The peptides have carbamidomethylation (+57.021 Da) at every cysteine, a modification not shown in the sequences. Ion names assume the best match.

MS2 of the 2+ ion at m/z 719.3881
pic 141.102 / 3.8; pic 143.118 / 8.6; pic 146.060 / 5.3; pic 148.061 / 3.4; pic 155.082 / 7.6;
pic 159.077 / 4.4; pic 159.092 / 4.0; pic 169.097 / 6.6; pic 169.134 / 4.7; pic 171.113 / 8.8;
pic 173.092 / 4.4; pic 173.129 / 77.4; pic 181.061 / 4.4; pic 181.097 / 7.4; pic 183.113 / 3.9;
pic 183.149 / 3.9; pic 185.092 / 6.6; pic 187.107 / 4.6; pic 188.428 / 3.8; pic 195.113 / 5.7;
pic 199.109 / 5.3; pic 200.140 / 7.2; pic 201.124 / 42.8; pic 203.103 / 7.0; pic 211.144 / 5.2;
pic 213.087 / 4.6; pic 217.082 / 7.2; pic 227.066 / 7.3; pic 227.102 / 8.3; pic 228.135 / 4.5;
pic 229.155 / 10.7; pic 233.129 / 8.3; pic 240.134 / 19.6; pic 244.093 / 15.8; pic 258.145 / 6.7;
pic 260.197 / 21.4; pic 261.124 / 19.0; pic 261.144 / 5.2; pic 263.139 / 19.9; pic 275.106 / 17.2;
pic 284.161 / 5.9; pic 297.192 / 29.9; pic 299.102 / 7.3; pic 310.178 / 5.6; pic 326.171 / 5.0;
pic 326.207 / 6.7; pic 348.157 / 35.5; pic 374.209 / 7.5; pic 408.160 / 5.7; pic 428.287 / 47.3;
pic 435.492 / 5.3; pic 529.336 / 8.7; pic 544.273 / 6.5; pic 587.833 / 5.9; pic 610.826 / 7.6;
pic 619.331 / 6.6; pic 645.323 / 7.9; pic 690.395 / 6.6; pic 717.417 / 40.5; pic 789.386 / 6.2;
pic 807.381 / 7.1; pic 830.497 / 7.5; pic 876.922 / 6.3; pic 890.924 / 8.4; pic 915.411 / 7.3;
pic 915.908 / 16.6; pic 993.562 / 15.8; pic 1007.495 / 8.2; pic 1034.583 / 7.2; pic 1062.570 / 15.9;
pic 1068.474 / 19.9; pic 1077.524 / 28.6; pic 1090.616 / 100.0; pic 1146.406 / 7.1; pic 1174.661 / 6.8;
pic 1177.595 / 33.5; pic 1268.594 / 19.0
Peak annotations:
260.197: y2 +KL
428.287: y4 +PA
529.336: y5 +T
717.417: y7 +ST
830.497: y8 +I
993.562: y9 +Y
1090.616: y10 +P
619.331: y11 2+ +M(+15.99)
201.124: b2 +TV
348.157: b3 +M(+15.99)
183.113: b2-H2O
284.161: b3-CH4SO
645.323: b12-NH3 2+
173.129: a2
141.102: internal PA-CO
169.097: internal PA
171.113: internal TP-CO
181.097: internal TP-H2O
185.092: internal TT-H2O
199.109: internal TP
200.140: internal AK
203.103: internal TT
233.129: internal PY-CO
261.124: internal PY
297.192: internal PAK
374.209: internal PYI
408.160: internal M(+15.99)PY
Possible sequences:
  TVM(+15.99)PYISTTPAKL, confident
PTMs: oxidation on M3 | Elemental formula: C65H108N14O20S | Theoretical neutral mass: 1436.7585 Da | Precursor mass error: +2.2 ppm | Share of listed intensity explained: 55% | Bonds covered: 8 of 12 | Source protein: Integrin beta-1 (Itgb1, P09055) | Order not fixed by the main ion series: T1-V2, S7-T8, P10-A11, K12-L13

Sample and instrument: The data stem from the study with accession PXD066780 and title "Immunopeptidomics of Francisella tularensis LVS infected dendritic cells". MHC-II (I-Ab) complexes were immunoprecipitated with Y-3P antibody, acid-eluted and cleaned by SCX and C18 solid-phase extraction. Bacterial pellets were lysed in SDC and digested with Lys-C/trypsin. Nano-LC C18 reversed phase with positive-mode HCD DDA on a Q Exactive. No digest: the peptides were measured without adding a protease. Instrument of acquisition: Q Exactive.